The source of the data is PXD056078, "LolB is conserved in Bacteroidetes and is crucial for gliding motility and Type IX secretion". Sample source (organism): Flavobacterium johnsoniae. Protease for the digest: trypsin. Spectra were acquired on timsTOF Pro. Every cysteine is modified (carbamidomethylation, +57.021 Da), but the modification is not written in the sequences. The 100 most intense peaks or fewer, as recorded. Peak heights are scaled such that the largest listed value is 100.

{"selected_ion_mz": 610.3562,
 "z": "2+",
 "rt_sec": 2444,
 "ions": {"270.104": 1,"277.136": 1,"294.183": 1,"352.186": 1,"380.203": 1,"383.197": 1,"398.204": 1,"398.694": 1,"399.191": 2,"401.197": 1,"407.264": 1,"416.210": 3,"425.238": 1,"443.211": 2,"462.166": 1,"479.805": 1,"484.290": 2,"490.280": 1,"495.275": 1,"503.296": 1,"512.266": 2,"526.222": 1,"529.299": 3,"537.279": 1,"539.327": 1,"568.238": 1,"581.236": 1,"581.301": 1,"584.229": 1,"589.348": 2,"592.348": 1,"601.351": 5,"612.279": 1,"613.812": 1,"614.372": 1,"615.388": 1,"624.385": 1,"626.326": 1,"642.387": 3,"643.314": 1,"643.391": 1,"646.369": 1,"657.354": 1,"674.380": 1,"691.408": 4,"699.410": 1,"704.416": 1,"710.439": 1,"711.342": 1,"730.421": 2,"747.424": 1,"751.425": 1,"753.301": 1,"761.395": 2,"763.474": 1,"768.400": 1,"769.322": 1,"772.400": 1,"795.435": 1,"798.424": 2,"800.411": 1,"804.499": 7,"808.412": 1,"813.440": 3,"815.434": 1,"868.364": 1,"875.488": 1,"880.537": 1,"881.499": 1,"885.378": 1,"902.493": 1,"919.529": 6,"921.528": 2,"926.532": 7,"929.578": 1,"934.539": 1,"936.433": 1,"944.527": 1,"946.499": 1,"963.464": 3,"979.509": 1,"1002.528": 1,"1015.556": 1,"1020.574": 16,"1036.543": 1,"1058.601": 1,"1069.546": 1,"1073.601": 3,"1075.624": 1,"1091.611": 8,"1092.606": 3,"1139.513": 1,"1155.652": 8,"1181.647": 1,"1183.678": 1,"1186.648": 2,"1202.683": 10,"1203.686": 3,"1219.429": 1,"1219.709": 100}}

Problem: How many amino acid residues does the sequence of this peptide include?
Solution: The peptide has 11 residues.

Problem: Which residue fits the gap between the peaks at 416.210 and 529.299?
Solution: The difference is 113.089, which corresponds to leucine or isoleucine (L/I), residue mass 113.084.

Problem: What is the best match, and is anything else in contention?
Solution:
* KATDLINGLFK (secure, 99%)

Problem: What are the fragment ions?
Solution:
parent: 1219.709
y9: 1020.574
y10: 1091.611
b9: 926.532
y7: 804.499
y8: 919.529
parent-H2O^2+: 601.351
y6: 691.408
b8: 813.440
y10 13C: 1092.606
b6: 642.387
b4: 416.210
b5: 529.299
b10: 1073.601
b4-NH3: 399.191
b5-NH3: 512.266
y2: 294.183
y6-NH3: 674.380
y8-NH3: 902.493
b4-H2O: 398.204
y3: 407.264
b6 13C: 643.391
b8-H2O: 795.435